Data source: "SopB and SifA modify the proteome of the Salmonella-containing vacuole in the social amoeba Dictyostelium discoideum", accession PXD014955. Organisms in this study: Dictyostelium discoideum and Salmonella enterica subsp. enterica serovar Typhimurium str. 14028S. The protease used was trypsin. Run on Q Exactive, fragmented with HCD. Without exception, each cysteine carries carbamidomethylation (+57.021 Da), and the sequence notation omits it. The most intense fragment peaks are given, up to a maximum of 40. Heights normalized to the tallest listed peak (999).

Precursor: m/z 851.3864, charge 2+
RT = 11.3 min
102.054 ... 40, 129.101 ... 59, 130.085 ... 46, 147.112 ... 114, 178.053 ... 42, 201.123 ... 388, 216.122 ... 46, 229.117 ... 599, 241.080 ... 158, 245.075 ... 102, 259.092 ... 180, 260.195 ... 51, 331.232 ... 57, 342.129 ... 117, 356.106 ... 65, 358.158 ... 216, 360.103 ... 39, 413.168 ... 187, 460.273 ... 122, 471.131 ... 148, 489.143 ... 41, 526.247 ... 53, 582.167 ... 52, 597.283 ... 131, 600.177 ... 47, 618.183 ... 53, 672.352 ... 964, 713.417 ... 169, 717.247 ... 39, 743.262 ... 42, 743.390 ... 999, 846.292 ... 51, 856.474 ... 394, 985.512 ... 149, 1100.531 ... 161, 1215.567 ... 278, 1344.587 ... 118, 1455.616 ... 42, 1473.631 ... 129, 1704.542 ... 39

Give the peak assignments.
y1 +K 147.112, y2 +I 260.195, y3 +A 331.232, y4 +E 460.273, y6 +PD 672.352, y7 +A 743.390, y8 +I 856.474, y9 +E 985.512, y10 +D 1100.531, y11 +D 1215.567, y13 +EE 1473.631, b2 +VE 229.117, b3 +E 358.158, b6 +EDD 717.247, b7 +E 846.292, y1-H2O 129.101, y1-NH3 130.085, a2 201.123, internal EE-H2O 241.080, internal ED 245.075, internal EE 259.092, internal PDE 342.129, internal EDD 360.103, internal EEDD 489.143, internal PDEAI 526.247, E immonium 102.054

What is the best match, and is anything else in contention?
VEEEDDEIAPDEAIK
Certainty: 99%

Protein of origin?
TNF receptor-associated protein 1 homolog, mitochondrial (trap1, Q86L04, Dictyostelium discoideum), residues 69 to 83.

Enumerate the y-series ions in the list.
y1, y2, y3, y4, y6, y7, y8, y9, y10, y11 and y13.

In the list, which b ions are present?
b2, b3, b6 and b7.